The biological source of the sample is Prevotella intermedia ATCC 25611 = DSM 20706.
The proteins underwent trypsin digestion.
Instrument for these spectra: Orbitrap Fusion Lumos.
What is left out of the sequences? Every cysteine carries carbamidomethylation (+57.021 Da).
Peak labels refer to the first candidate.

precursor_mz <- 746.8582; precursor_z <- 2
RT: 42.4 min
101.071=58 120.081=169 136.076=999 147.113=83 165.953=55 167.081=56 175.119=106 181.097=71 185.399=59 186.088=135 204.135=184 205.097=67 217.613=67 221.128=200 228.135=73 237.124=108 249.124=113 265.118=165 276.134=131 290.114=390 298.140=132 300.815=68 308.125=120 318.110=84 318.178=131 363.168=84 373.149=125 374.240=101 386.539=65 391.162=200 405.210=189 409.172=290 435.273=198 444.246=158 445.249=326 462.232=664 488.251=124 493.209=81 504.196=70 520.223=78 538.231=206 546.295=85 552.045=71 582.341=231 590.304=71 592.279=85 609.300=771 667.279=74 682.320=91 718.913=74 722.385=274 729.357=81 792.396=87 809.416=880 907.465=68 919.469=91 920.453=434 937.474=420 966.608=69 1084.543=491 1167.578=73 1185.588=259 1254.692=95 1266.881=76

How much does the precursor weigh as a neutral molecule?
By the relation M = (m/z − 1.00728) × 2, M is 1491.702 Da.

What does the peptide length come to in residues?
Its length is 14 residues.

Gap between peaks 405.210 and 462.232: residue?
A gap of 57.022 fits glycine (G), residue mass 57.021.

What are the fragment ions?
147.113 y1 +K
204.135 y2 +G
318.178 y3 +N
405.210 y4 +S
462.232 y5 +G
609.300 y6 +F
722.385 y7 +L
809.416 y8 +S
937.474 y9 +Q
1084.543 y10 +F
1185.588 y11 +T
308.125 b3 +GSY
409.172 b4 +T
592.279 y6-NH3
792.396 y8-NH3
919.469 y9-H2O
920.453 y9-NH3
1167.578 y11-H2O
290.114 b3-H2O
391.162 b4-H2O
538.231 b5-H2O
667.279 b6-NH3
205.097 internal-FG
221.128 internal-TF-CO
237.124 internal-YT-CO
249.124 internal-TF
265.118 internal-YT
276.134 internal-FQ
363.168 internal-FQS
101.071 imm. Q
120.081 imm. F
136.076 imm. Y

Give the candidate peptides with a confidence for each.
GSYTFQSLFGSNGK [firm, 99%]